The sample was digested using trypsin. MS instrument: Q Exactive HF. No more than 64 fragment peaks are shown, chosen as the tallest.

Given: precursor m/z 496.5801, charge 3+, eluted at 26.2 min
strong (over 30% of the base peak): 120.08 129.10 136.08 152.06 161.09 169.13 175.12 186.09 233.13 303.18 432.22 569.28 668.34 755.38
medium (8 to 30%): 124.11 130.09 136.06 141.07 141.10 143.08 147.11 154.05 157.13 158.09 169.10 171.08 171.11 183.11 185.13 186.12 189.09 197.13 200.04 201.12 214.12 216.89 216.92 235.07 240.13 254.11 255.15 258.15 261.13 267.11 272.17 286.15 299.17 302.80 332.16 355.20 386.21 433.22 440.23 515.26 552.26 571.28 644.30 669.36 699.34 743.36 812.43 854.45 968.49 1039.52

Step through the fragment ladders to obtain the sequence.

A neutral mass of 1486.718 Da follows from the precursor at m/z 496.5801 with charge 3+.

For the y series, read from the C-terminus and start from water plus a proton (19.018):
y1 175.12: +156.10 = R
y2 303.18: +128.06 = Q
y3 432.22: +129.04 = E
y4 569.28: +137.06 = H
y5 668.34: +99.06 = V
y6 755.38: +87.04 = S
y7 854.45: +99.07 = V
y8 968.49: +114.04 = N
y9 1039.52: +71.03 = A
Final y -> MH+: 448.21 = an open gap

Together the steps give [448.21]ANVSVHEQR, with each open stretch written as its mass.

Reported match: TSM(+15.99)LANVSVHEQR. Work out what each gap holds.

Gap 448.21 -> TSM(+15.99)L (448.199)
Peptide mass: 1486.720 Da (calculated).

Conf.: 99%
Identified fragments:
755.38 → y6
569.28 → y4
175.12 → y1
303.18 → y2
161.09 → a2
432.22 → y3
668.34 → y5
968.49 → y8
854.45 → y7
1039.52 → y9
171.08 → b2-H2O
299.17 → internal LAN
189.09 → b2
286.15 → y2-NH3
158.09 → y1-NH3
552.26 → y4-NH3
669.36 → b7-CH4SO
332.16 → internal M(+15.99)LA